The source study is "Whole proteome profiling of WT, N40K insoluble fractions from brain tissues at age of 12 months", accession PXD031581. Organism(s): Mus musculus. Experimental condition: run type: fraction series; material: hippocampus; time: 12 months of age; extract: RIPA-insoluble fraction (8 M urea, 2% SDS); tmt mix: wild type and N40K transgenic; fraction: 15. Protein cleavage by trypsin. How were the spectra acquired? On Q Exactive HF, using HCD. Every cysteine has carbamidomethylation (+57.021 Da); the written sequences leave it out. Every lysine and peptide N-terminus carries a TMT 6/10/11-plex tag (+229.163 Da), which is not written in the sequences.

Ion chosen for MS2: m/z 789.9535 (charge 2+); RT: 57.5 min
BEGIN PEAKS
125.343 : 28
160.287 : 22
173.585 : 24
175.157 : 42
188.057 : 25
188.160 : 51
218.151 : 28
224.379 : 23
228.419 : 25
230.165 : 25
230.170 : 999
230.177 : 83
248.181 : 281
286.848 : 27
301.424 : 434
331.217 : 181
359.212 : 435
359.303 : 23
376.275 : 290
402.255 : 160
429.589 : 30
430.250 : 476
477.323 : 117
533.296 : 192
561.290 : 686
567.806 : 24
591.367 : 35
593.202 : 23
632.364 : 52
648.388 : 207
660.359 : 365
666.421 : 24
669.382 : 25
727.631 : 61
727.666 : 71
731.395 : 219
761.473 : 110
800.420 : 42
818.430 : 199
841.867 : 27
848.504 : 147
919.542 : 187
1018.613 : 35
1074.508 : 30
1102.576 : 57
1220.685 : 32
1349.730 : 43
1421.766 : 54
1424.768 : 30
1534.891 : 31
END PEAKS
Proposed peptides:
1) EAMVASLGNTK [firm, 99%]
Modifications: only the fixed ones
Molecular formula: C62[13C]8H121N15[15N]2O21S
Calculated mass: 1577.8853 Da
Error: +4.5 ppm
From protein: Adenylate kinase isoenzyme 5 (Ak5, Q920P5)
Location: 446-456
Species: Mus musculus
Measured neutral mass: 1577.892 Da
Residues the ladder does not order: none
Peak annotations: y1 +K (376.275), y2 +T (477.323), y3 +N (591.367), y4 +G (648.388), y5 +L (761.473), y6 +S (848.504), y7 +A (919.542), y8 +V (1018.613), y10 +AM (1220.685), b1 +E (359.212), b2 +A (430.250), b3 +M (561.290), b4 +V (660.359), b5 +A (731.395), b6 +S (818.430), b9 +LGN (1102.576), b6-H2O (800.420), a1 (331.217), a2 (402.255), a3 (533.296), a4 (632.364), whole tag (230.170)